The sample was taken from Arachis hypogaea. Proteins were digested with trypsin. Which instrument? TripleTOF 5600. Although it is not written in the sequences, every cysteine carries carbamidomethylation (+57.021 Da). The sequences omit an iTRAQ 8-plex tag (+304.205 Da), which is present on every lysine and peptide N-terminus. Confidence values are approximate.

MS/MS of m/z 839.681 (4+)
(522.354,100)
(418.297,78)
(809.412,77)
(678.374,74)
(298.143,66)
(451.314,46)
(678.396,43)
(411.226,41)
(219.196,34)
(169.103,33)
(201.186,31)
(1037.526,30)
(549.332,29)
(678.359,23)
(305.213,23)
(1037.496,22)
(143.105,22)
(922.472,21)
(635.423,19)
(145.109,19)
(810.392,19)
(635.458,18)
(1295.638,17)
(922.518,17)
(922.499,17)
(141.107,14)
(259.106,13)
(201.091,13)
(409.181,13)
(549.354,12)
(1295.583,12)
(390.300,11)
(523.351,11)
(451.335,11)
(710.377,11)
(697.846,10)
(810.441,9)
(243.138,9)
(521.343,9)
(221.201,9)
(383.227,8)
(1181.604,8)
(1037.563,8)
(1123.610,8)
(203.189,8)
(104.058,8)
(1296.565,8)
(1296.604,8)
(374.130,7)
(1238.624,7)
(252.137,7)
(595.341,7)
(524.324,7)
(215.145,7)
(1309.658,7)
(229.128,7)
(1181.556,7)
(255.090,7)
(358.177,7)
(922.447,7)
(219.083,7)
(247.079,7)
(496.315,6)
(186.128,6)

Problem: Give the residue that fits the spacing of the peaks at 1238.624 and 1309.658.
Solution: The residue mass of alanine (A) is 71.037, which matches the gap of 71.034.

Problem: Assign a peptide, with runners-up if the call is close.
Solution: {"IMEMIDSGNVEPAELLADMDNQIAK": 0.99}

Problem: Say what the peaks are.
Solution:
522.354  y2
418.297  b1
809.412  b4
678.374  b3
451.314  y1
1037.526  b6
549.332  b2
305.213  tag ion
635.423  y3
1295.638  b9
922.499  b5
390.300  a1
521.343  a2
1181.604  b8
1123.610  y7
374.130  int. DSGN
1238.624  y8
595.341  int. PAELLA
1309.658  y9